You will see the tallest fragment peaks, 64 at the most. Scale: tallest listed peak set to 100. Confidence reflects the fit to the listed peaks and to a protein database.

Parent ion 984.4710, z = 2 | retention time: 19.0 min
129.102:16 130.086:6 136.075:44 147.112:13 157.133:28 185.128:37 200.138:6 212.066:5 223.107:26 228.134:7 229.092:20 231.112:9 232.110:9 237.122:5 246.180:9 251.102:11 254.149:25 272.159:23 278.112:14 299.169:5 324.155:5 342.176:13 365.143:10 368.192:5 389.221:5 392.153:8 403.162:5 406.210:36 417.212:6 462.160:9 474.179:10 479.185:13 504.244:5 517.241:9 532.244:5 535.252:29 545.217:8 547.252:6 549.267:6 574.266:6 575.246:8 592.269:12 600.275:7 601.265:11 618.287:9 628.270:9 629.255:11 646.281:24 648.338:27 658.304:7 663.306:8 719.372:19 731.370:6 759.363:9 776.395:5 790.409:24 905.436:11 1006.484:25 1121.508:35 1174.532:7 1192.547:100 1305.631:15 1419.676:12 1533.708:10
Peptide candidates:
1. ALSYNNIADTDAALEC(+57.02)VK [high]
Formula: C83H134N22O31S
Calculated mass: 1966.9306 Da
Matched intensity: 82%
Bonds covered: 16 of 17
Fragment matches:
m/z 1192.547: y11+
m/z 136.075: imm Y
m/z 185.128: b2+
m/z 406.210: y3+
m/z 1121.508: y10+
m/z 535.252: y4+
m/z 157.133: a2+
m/z 648.338: y5+
m/z 223.107: internal SY-CO
m/z 254.149: b3-H2O+
m/z 1006.484: y9+
m/z 646.281: b6-NH3+
m/z 790.409: y7+
m/z 272.159: b3+
m/z 229.092: internal NN
m/z 719.372: y6+
m/z 129.102: y1-H2O+
m/z 1305.631: y12+
m/z 278.112: internal YN
m/z 147.112: y1+
m/z 342.176: internal NNI
m/z 479.185: internal SYNN
m/z 1419.676: y13+
m/z 905.436: y8+
m/z 251.102: internal SY
m/z 1533.708: y14+
m/z 365.143: internal SYN
m/z 759.363: b7-NH3+
m/z 517.241: y4-H2O+
m/z 246.180: y2+
m/z 663.306: b6+
m/z 392.153: internal YNN
m/z 1174.532: y11-H2O+
m/z 228.134: internal NI
m/z 130.086: y1-NH3+
m/z 417.212: b4-H2O+
m/z 200.138: internal NI-CO
m/z 549.267: b5+
m/z 776.395: b7+
m/z 403.162: internal LEC(+57.02)
m/z 299.169: internal NIA

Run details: Enzyme: trypsin. Instrument: Q Exactive HF; fragmentation: HCD.